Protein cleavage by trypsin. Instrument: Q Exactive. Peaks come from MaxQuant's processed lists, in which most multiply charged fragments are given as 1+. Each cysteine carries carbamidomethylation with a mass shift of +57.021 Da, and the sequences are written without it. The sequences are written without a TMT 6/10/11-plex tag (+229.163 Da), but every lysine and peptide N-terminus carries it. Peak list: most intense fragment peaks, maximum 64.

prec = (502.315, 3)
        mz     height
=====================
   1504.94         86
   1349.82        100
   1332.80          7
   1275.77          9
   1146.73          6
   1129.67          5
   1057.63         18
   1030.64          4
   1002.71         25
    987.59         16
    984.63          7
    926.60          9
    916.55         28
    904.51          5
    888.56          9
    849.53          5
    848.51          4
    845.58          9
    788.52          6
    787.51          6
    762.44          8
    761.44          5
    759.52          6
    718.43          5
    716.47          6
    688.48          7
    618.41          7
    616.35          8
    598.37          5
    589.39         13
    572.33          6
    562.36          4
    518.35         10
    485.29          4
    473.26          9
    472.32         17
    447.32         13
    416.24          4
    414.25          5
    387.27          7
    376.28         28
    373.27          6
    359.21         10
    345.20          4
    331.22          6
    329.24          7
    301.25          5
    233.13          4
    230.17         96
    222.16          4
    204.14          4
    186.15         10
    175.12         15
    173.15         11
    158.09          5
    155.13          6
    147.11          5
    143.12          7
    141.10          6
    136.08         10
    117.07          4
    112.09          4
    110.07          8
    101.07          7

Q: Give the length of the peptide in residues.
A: Residue count: 8.

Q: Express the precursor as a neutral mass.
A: Evaluating 3 × (m/z − 1.00728) gives 1503.923 Da.

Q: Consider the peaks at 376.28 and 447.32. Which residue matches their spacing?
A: A residue mass of 71.04, that of alanine (A), matches the observed gap of 71.04.

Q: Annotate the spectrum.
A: 376.28 = y1 +K, 447.32 = y2 +A, 518.35 = y3 +A, 589.39 = y4 +A, 718.43 = y5 +E, 1146.73 = y7 +KA, 359.21 = b1 +E, 716.47 = b2 +K, 787.51 = b3 +A, 916.55 = b4 +E, 987.59 = b5 +A, 1129.67 = b7 +AA, 331.22 = a1, 688.48 = a2, 759.52 = a3, 888.56 = a4, 1504.94 = precursor, 230.17 = whole tag, 788.52 = b3 iso1

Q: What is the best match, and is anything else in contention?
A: EKAEAAAK (prob. 99%)

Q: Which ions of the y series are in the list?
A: y1, y2, y3, y4, y5 and y7.

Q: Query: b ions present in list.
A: b1, b2, b3, b4, b5 and b7.

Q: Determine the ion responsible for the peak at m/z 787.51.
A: m/z 787.51 is b3: the first 3 residues (EKA), charge 1+.